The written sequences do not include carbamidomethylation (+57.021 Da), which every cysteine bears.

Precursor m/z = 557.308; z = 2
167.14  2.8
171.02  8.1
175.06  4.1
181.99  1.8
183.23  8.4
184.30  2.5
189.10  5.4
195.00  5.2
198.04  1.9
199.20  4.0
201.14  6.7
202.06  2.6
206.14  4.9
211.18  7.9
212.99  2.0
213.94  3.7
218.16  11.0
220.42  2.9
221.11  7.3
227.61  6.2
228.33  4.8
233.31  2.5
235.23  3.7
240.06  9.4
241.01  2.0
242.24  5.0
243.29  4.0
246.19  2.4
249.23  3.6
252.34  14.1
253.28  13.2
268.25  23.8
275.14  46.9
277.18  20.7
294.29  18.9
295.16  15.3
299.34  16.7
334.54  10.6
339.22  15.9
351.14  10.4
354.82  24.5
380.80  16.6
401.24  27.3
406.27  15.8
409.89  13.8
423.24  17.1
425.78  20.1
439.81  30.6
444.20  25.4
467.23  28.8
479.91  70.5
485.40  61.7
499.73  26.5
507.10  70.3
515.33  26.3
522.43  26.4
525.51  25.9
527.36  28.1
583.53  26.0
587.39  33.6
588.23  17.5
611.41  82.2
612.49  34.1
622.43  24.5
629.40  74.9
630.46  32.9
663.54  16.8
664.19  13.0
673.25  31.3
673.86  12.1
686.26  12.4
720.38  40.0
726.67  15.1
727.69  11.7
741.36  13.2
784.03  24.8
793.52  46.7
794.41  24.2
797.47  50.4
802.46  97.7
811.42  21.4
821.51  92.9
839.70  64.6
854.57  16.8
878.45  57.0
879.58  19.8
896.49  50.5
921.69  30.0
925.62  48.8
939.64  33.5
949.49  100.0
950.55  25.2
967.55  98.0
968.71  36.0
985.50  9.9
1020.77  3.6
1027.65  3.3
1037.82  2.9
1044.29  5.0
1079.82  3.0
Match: [Acetyl]-LREGMPIGAK
Conf.: 90%
Monoisotopic mass: 1112.6012 Da
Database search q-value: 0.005
Protein match: Large ribosomal subunit protein uL5 (rplE, P12877)
Position in protein: 79-88
Protein's organism: Bacillus subtilis
Order not fixed by the main ion series: G4-M5, P6-I7
Matched peaks:
201.14: y2-NH3
218.16: y2
275.14: y3
294.29: b2-H2O
423.24: b3-H2O
479.91: y9++
485.40: y5
629.40: b5
630.46: b5 isotope
673.25: y7
802.46: y8
821.51: b7-H2O
878.45: b8-H2O
879.58: b8-H2O isotope
896.49: b8
949.49: b9-H2O
967.55: b9
968.71: b9 isotope

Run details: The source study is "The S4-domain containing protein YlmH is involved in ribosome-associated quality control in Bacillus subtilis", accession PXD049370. Species: Bacillus subtilis subsp. subtilis str. 168. Recorded for this sample: strain: 168; material: cells; medium: LB; extract: anti-FLAG affinity pull-down, in-gel tryptic digest. Protease used: trypsin. MS instrument: Q Exactive Plus. Fragment tolerance: 0.5 m/z.